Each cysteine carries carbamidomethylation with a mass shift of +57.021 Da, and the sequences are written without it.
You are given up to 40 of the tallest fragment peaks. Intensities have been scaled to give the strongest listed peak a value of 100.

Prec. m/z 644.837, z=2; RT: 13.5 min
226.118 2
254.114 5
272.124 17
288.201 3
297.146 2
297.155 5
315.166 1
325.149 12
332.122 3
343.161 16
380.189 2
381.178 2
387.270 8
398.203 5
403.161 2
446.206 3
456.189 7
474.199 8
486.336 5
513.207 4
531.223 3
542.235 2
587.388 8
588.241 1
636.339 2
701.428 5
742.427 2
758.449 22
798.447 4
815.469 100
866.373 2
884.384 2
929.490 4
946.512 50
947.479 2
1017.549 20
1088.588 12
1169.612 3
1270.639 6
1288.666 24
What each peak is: 288.201: y2; 387.270: y3; 486.336: y4; 587.388: y5; 701.428: y6; 758.449: y7; 815.469: y8; 946.512: y9; 1017.549: y10; 1088.588: y11; 272.124: b3; 343.161: b4; 474.199: b5; 531.223: b6; 588.241: b7; 798.447: y8-NH3; 929.490: y9-NH3; 254.114: b3-H2O; 325.149: b4-H2O; 456.189: b5-H2O; 513.207: b6-H2O; 884.384: b10-H2O; 315.166: a4; 446.206: a5; 1288.666: precursor
Candidates, best first:
- EAAAMGGNTVVIR (high, 99%)
Matched intensity: 90%; From protein: Uncharacterized protein (Amuc_0284, B2UMS0); Protein positions: 87-99; Protein's organism: Akkermansia muciniphila

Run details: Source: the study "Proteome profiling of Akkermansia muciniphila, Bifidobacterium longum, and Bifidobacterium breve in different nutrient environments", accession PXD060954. Sampled organism(s): Akkermansia muciniphila ATCC BAA-835. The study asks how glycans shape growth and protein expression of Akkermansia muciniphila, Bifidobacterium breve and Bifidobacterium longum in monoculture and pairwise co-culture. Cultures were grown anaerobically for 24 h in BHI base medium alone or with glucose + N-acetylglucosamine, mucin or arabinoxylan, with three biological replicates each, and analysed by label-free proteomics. The sample: strain: ATCC BAA-835; treatment: monoculture; medium: BHI base medium; material: cell pellet; time: 24 h. Digested with trypsin. Spectra from timsTOF Pro.